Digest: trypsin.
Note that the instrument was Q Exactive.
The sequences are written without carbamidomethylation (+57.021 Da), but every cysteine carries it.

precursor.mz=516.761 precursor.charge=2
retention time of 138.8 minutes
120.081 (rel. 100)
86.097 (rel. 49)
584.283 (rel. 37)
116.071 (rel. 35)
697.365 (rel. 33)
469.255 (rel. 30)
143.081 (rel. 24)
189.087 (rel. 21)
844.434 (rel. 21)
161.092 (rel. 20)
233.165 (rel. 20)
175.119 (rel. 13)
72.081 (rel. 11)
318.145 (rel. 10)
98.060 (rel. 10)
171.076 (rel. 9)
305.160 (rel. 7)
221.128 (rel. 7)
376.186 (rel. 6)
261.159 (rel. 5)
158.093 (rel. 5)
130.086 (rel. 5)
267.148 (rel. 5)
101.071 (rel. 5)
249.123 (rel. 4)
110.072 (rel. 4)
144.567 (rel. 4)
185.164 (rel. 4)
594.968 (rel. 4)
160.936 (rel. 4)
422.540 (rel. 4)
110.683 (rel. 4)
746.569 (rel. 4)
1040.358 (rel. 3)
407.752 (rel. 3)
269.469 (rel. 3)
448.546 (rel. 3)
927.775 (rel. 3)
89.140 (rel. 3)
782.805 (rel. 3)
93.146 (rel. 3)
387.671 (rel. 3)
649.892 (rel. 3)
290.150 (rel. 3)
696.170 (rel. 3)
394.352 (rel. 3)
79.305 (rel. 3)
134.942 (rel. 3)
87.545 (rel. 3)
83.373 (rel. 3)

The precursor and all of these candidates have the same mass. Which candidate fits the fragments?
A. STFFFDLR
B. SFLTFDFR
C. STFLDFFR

C, namely STFLDFFR. The counts of b and y ions that match are 4 for A, 2 for B and 6 for C.

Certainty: 99%
Peak annotations: y_1 = 175.119; y_3 = 469.255; y_4 = 584.283; y_5 = 697.365; y_6 = 844.434; b_2 = 189.087; y_1-17 = 158.093; y_2-17 = 305.160; b_2-18 = 171.076; b_3-18 = 318.145; a_2 = 161.092; internal-TF-28 = 221.128; internal-FL-28 = 233.165; internal-TF = 249.123; internal-FL = 261.159; internal-FLD = 376.186; immonium L/I = 86.097; immonium F = 120.081